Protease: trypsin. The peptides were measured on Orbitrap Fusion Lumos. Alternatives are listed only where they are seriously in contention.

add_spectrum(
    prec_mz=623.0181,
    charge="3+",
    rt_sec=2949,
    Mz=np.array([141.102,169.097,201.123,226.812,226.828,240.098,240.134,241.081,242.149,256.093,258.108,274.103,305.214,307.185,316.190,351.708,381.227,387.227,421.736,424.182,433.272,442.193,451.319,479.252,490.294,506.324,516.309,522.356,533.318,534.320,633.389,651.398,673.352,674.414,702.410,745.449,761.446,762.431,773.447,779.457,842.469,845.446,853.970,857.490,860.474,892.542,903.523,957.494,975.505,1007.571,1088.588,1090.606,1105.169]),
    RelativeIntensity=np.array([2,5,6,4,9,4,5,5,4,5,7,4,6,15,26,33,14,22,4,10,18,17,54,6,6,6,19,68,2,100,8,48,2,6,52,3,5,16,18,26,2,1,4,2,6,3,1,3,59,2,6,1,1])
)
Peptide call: [TMTpro]-GATPAASDIQEAK[TMTpro], almost certain, 99%
Molecular formula: C68[13C]14H137N17[15N]4O27; Theoretical neutral mass: 1866.0344 Da; Error: -1.0 ppm; Explained intensity: 79%; Backbone bonds with an ion: 10 of 12; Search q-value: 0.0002
Annotated peaks: 451.319 = y1, 522.356 = y2, 651.398 = y3, 779.457 = y4, 892.542 = y5, 1007.571 = y6, 433.272 = b2, 534.320 = b3, 702.410 = b5, 773.447 = b6, 860.474 = b7, 975.505 = b8, 1088.588 = b9, 633.389 = y3-H2O, 761.446 = y4-H2O, 762.431 = y4-NH3, 381.227 = y4-H2O^2, 516.309 = b3-H2O, 842.469 = b7-H2O, 957.494 = b8-H2O, 506.324 = a3, 674.414 = a5, 745.449 = a6, 141.102 = PA-CO internal, 169.097 = PA internal, 240.098 = QE-H2O internal, 240.134 = PAA internal, 242.149 = IQ internal, 256.093 = ASD-H2O internal, 258.108 = QE internal, 274.103 = ASD internal, 442.193 = PAASD internal, 305.214 = whole tag